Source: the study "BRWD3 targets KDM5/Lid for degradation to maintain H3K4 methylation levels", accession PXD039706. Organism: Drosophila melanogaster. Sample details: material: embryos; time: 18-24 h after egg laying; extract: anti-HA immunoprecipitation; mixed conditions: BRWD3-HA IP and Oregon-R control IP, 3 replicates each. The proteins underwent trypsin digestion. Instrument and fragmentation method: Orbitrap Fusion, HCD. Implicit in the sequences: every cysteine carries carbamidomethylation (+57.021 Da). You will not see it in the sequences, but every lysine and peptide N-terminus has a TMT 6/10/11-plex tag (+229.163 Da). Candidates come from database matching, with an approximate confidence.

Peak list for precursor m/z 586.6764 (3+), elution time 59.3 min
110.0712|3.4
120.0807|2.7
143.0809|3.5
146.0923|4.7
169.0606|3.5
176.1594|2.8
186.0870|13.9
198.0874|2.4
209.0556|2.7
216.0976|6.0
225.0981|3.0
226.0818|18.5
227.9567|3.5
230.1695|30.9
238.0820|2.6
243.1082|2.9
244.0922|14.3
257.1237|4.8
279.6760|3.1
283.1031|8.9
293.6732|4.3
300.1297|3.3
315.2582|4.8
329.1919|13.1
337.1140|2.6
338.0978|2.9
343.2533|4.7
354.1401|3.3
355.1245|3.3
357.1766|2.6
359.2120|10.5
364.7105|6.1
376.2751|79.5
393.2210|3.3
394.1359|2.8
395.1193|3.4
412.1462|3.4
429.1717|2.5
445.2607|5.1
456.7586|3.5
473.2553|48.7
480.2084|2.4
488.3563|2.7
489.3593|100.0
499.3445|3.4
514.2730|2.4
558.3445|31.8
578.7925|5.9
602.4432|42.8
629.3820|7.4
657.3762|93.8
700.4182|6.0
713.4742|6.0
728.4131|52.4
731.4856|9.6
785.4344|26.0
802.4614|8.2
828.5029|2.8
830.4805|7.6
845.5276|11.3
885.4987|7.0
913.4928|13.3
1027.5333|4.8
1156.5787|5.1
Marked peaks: [(143.0809, "AA internal"), (186.0870, "GQ internal"), (216.0976, "NE-28 internal"), (226.0818, "NE-18 internal"), (230.1695, "cleaved tag"), (243.1082, "QN internal"), (244.0922, "NE internal"), (257.1237, "AGQ internal"), (300.1297, "GQN internal"), (357.1766, "NEL internal"), (359.2120, "b1"), (376.2751, "y1"), (429.1717, "GQNE internal"), (445.2607, "a2"), (473.2553, "b2"), (489.3593, "y2"), (558.3445, "a3"), (602.4432, "y3"), (629.3820, "a4"), (657.3762, "b4"), (700.4182, "a5"), (713.4742, "y4-18"), (728.4131, "b5"), (731.4856, "y4"), (785.4344, "b6"), (828.5029, "y5-17"), (845.5276, "y5"), (885.4987, "a7"), (913.4928, "b7"), (1027.5333, "b8"), (1156.5787, "b9")]
Best hit: ENIAAGQNELLK
Probability: 99%
Mods: only the fixed ones
Molecular formula: C71[13C]8H134N18[15N]2O24
Monoisotopic mass: 1757.0089 Da
Explained intensity: 83%
Bond coverage: 10 of 11